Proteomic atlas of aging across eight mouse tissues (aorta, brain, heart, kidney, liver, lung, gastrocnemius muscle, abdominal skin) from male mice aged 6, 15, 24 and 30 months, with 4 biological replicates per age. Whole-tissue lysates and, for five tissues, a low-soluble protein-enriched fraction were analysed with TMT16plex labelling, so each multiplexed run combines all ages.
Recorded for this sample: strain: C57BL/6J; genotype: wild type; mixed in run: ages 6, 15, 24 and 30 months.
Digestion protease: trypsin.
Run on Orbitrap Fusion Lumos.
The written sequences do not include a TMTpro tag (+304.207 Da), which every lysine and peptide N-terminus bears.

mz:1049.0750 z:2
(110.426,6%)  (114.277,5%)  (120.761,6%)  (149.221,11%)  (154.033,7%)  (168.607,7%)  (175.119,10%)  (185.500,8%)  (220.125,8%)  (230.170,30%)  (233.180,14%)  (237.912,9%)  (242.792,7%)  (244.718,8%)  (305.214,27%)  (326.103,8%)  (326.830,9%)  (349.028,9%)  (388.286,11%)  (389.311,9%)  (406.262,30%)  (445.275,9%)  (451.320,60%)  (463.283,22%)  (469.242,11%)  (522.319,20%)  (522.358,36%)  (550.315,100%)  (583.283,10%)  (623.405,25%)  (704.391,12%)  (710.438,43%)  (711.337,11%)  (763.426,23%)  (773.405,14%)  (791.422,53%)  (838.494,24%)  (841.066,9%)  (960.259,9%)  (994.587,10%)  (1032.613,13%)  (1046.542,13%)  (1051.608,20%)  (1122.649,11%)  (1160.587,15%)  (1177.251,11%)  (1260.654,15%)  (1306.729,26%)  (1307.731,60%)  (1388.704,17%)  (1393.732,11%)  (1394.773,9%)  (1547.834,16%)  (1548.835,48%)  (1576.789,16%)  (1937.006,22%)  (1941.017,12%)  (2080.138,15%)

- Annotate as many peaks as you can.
  451.320 [y1], 522.358 [y2], 623.405 [y3], 710.438 [y4], 838.494 [y5], 994.587 [y7], 1051.608 [y8], 1122.649 [y9], 1306.729 [y11], 1547.834 [y14], 406.262 [b1], 463.283 [b2], 550.315 [b3], 704.391 [b5], 791.422 [b6], 1046.542 [b9], 1160.587 [b11], 445.275 [b2-H2O], 773.405 [b6-H2O], 522.319 [a3], 763.426 [a6], 469.242 [internal-PSAGGV], 305.214 [intact tag]

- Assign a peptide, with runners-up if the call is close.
  TGSPGSPSAGGVQSTAK (prob. 0.99)

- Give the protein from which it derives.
  Cytoplasmic dynein 1 light intermediate chain 2 (Dync1li2, Q6PDL0), residues 441 to 457.

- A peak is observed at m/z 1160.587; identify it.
  The peak at m/z 1160.587 belongs to b11, i.e. the first 11 residues (TGSPGSPSAGG), charge 1+.

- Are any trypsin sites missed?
  None were missed.

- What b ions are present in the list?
  b1, b2, b3, b5, b6, b9 and b11.